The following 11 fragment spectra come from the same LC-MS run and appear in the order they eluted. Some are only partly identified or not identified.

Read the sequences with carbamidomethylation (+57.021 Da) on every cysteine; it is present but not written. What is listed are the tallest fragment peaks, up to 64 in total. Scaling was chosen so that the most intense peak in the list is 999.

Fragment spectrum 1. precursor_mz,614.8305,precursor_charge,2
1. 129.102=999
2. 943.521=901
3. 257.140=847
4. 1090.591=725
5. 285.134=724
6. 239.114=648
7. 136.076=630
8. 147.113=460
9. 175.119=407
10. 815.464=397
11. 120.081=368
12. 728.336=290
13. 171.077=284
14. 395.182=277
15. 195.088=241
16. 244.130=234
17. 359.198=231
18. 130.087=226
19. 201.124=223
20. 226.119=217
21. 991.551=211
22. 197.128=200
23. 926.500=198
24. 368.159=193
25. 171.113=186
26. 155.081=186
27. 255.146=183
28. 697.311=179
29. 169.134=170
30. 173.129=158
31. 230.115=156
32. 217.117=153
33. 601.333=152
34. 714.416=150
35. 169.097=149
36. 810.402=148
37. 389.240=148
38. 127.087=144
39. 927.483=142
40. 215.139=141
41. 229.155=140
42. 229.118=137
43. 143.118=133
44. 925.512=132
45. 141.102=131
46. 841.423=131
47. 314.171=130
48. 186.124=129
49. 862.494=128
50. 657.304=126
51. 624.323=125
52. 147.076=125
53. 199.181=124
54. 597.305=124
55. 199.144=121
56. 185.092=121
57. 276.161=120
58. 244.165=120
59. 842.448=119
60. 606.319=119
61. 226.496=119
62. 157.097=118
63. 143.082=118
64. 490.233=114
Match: HFQTIELSPR picked at isotope +1
P(correct): 0.99
Assigned peaks: {"y8": 943.521, "a2": 257.140, "y9": 1090.591, "b2": 285.134, "y1": 175.119, "y7": 815.464, "imm(F)": 120.081, "b3-18": 395.182, "y8-17": 926.500, "y2-17": 255.146, "y5": 601.333, "y6": 714.416, "y8-18": 925.512}

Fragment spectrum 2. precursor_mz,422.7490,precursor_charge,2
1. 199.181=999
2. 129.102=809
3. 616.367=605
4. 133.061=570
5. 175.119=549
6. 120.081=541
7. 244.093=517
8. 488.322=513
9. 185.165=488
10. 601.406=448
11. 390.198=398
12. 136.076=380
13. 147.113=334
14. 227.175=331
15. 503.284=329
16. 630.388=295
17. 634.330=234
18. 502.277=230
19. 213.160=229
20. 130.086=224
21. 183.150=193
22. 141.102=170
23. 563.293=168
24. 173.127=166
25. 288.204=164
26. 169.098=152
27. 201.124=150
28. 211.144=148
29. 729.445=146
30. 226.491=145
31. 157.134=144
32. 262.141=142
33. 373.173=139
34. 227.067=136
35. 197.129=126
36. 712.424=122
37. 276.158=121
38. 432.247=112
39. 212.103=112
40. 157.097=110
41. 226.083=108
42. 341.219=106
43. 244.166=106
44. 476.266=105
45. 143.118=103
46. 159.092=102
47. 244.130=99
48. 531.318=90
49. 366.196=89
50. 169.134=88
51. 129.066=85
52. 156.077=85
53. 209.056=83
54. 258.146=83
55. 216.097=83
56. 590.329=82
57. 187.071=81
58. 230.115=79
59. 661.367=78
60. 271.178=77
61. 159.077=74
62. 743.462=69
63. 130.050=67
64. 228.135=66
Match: DQILSLR
P(correct): 0.60
Assigned peaks: {"y1": 175.119, "b2": 244.093, "y4": 488.322, "y5": 601.406, "y2": 288.204, "b2-17": 227.067, "b2-18": 226.083, "a2": 216.097, "y2-17": 271.178}

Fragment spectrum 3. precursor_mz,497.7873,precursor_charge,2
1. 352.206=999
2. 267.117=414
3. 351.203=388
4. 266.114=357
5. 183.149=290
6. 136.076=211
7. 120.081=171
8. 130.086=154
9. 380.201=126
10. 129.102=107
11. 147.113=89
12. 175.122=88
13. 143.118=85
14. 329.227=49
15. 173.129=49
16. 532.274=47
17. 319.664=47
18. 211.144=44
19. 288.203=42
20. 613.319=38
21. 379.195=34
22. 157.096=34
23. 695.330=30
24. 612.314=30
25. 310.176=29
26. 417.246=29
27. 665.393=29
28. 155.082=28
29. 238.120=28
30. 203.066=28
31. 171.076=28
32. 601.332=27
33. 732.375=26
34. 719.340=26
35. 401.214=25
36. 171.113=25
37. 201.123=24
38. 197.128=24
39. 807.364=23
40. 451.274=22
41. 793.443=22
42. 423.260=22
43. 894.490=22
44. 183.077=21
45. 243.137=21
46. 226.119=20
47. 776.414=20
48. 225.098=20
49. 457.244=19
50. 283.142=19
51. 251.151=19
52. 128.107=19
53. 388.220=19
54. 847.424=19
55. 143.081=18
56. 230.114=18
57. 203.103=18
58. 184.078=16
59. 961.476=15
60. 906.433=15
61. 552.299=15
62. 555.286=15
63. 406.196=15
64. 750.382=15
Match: VTQLEYLK picked at isotope +1
P(correct): 0.90
Assigned peaks: {"imm(Y)": 136.076, "y1-17": 130.086, "y1-18": 129.102, "y1": 147.113, "a2": 173.129, "y5": 665.393, "b2": 201.123, "y6": 793.443, "y3": 423.260, "y7": 894.490, "y6-17": 776.414, "y6-18^2+": 388.220, "y4": 552.299}

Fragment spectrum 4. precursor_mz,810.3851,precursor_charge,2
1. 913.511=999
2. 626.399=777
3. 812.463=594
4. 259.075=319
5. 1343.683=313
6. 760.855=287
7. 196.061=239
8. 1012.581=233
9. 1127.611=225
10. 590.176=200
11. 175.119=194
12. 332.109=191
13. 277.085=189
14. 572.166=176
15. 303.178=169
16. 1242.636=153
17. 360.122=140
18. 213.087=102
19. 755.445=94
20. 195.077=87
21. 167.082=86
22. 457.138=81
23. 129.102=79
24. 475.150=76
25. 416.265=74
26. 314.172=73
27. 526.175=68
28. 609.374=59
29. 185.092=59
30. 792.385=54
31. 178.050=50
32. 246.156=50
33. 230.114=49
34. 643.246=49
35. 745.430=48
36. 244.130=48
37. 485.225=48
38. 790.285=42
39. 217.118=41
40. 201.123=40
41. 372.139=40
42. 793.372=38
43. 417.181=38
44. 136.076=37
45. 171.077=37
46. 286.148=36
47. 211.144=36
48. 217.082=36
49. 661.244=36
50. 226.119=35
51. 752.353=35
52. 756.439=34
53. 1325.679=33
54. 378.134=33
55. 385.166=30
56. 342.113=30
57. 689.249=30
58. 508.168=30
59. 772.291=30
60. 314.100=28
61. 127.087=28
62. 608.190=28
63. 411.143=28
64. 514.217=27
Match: no confident match

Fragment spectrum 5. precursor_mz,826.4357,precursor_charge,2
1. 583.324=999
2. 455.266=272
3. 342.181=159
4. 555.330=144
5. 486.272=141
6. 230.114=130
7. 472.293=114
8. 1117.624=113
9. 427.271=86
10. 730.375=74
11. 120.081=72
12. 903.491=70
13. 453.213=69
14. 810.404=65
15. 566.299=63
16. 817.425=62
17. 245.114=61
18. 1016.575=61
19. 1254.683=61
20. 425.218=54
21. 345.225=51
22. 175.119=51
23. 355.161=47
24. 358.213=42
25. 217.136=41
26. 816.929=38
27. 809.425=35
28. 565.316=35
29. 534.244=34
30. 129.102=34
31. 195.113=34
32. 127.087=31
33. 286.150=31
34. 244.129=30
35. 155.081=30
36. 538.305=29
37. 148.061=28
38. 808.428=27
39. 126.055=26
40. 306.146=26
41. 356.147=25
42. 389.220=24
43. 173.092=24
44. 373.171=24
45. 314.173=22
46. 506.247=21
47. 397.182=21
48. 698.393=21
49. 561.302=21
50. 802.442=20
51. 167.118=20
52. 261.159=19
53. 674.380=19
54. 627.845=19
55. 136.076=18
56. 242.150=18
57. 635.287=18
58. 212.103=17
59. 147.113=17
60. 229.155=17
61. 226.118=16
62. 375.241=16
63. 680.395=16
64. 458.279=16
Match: GPNQHTITQITDAVR picked at isotope +1
P(correct): 0.99
Assigned peaks: {"y10": 1117.624, "y8": 903.491, "parent-17^2+": 817.425, "y9": 1016.575, "y11": 1254.683, "b8^2+": 425.218, "y3": 345.225, "y1": 175.119, "parent-18^2+": 816.929, "b5": 534.244, "a2": 127.087, "b2": 155.081, "a5": 506.247, "b4": 397.182, "y5": 561.302, "y7": 802.442, "y6": 674.380, "y11^2+": 627.845, "b6": 635.287}

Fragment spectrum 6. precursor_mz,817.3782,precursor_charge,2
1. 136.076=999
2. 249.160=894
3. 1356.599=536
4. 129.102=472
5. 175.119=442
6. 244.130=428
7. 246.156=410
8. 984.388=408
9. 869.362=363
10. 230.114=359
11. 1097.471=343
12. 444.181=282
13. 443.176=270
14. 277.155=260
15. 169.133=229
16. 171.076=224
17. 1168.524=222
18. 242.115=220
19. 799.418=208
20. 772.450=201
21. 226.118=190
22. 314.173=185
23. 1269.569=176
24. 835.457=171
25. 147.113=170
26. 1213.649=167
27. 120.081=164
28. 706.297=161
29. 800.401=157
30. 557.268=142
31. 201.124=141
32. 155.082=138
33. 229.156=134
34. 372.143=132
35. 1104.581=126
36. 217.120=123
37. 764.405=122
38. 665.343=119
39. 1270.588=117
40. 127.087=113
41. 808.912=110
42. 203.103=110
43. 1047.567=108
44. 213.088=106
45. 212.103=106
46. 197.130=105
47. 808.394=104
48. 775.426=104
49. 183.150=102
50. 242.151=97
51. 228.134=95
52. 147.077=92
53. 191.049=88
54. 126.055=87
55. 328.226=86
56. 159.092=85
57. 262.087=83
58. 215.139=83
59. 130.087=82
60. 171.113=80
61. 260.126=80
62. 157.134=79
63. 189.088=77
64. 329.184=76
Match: YISTALDYSEEDAR picked at isotope +1
P(correct): 0.99
Assigned peaks: {"imm(Y)": 136.076, "a2": 249.160, "y12": 1356.599, "y1": 175.119, "y2": 246.156, "y8": 984.388, "y7": 869.362, "y9": 1097.471, "b2": 277.155, "int. ST-18": 171.076, "y10": 1168.524, "int. STA-18": 242.115, "y11": 1269.569, "y6": 706.297, "int. IS": 201.124, "int. STA": 260.126, "int. ST": 189.088}

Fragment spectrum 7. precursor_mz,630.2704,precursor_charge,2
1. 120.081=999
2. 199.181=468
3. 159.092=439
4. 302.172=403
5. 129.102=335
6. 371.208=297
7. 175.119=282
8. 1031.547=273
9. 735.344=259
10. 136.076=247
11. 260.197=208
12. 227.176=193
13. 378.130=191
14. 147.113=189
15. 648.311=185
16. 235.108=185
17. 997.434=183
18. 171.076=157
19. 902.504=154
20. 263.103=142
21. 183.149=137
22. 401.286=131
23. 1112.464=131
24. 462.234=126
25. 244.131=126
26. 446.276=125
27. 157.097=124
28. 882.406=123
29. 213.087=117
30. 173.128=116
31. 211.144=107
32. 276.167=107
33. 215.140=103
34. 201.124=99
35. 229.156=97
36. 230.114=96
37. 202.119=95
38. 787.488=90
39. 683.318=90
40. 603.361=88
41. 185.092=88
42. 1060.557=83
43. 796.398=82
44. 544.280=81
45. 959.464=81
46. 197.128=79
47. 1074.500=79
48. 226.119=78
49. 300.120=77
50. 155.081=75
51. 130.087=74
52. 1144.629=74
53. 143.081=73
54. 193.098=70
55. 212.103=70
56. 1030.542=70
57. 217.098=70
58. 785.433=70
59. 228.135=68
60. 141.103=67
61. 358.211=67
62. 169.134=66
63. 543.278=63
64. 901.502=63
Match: no confident match

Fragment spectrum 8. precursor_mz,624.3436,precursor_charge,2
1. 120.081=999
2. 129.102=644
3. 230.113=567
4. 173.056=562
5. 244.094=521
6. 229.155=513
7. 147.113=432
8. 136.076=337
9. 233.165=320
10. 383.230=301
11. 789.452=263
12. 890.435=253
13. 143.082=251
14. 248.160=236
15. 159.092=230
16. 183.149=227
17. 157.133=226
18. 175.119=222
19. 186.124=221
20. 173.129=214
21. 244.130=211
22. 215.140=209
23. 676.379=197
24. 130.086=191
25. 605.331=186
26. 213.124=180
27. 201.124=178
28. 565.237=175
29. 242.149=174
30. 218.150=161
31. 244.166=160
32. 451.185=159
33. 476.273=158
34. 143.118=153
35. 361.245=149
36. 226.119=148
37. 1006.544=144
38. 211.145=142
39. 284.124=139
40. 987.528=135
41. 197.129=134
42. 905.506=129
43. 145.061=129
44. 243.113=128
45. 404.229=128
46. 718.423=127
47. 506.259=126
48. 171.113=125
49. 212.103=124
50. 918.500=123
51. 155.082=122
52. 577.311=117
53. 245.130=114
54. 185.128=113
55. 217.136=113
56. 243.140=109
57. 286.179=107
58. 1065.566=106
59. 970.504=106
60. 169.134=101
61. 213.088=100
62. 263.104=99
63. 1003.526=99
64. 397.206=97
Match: (+43.01)-VVTSTGALSLEK
P(correct): 0.40
Assigned peaks: {"y1-18": 129.102, "y1": 147.113, "b1": 143.082, "y1-17": 130.086, "b2": 242.149, "y4": 476.273, "y10": 1006.544, "y9": 905.506}

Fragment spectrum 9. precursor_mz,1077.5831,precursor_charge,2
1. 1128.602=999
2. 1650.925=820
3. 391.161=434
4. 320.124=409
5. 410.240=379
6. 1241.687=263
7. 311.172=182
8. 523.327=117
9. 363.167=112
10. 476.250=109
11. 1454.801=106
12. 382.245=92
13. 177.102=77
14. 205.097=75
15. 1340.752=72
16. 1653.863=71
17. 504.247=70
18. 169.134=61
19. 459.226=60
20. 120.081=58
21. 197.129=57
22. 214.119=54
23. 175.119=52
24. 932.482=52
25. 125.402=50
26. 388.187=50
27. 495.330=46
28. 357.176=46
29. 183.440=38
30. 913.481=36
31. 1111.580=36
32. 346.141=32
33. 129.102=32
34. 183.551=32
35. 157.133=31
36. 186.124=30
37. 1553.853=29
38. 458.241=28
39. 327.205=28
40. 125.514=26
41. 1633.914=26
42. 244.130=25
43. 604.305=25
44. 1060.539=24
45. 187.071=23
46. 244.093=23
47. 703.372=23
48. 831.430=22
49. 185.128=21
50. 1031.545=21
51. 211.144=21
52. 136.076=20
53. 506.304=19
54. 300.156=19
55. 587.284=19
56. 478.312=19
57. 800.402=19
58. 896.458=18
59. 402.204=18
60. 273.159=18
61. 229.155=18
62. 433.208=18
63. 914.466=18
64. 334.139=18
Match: GFDAIPVNVVPVTQVQSVER
P(correct): 0.90
Assigned peaks: {"y15": 1650.925, "b4": 391.161, "b3": 320.124, "int. PVNV": 410.240, "y11": 1241.687, "int. PVN": 311.172, "a4": 363.167, "a5": 476.250, "y13": 1454.801, "a2": 177.102, "b2": 205.097, "y12": 1340.752, "b5": 504.247, "int. PV-28": 169.134, "imm(F)": 120.081, "int. PV": 197.129, "int. VN": 214.119, "y1": 175.119, "b9": 913.481, "int. AI-28": 157.133, "int. VN-28": 186.124, "y14": 1553.853, "int. DA": 187.071, "int. AI": 185.128, "int. IP": 211.144, "int. DAI": 300.156, "b9-17": 896.458, "int. FDA": 334.139}

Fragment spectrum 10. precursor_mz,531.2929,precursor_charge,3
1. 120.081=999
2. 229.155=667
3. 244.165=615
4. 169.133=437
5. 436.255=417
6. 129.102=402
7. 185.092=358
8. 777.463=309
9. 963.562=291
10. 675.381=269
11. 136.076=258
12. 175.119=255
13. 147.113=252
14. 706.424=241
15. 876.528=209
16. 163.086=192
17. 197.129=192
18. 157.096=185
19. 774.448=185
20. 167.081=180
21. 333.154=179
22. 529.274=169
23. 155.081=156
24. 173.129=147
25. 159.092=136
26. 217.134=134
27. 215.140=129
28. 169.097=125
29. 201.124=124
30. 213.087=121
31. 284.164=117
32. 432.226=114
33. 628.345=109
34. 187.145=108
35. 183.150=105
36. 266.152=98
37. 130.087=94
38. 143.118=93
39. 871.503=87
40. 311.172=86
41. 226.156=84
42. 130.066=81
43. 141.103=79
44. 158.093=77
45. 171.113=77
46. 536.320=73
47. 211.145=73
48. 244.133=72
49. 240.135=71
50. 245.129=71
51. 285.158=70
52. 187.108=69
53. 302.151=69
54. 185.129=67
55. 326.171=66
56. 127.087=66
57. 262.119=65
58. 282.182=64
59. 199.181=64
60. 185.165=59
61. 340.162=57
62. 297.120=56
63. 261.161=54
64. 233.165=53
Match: no peptide assigned

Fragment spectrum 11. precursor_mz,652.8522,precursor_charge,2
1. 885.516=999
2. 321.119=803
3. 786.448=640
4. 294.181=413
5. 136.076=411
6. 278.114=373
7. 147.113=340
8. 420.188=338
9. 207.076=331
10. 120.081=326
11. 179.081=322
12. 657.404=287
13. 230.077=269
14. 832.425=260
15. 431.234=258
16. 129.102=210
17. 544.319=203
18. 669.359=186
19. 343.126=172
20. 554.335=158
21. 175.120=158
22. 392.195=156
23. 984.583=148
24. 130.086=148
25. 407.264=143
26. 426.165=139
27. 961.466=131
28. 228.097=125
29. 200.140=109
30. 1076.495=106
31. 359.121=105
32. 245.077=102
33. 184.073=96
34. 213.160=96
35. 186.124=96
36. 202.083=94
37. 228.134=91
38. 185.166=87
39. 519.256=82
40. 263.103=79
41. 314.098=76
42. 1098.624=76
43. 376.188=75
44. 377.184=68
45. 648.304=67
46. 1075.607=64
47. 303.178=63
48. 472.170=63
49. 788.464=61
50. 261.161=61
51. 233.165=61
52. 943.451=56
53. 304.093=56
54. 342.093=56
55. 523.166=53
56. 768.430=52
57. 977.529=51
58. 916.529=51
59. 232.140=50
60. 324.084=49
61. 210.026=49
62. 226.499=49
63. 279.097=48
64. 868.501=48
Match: (+43.01)-YNVVEILQQR
P(correct): 0.90
Assigned peaks: {"y7": 885.516, "b2": 321.119, "y6": 786.448, "imm(Y)": 136.076, "b3": 420.188, "b1": 207.076, "a1": 179.081, "y5": 657.404, "y3": 431.234, "y4": 544.319, "y1": 175.120, "a3": 392.195, "y8": 984.583, "b4": 519.256, "y9": 1098.624, "b5": 648.304, "y2": 303.178, "b2-17": 304.093, "y6-18": 768.430}

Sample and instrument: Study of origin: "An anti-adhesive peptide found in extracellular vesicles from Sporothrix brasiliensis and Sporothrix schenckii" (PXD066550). The sample comes from Sporothrix sp. EVs lyophilized, bead-lysed in 8 M urea, reduced (DTT), alkylated (iodoacetamide), trypsin-digested, stage-tip desalted; nanoLC C18 90-min gradient on Orbitrap Exploris 480, DDA with HCD. Protease for the digest: trypsin. The fragmentation method was HCD, and the measurements were made on Orbitrap Exploris 480.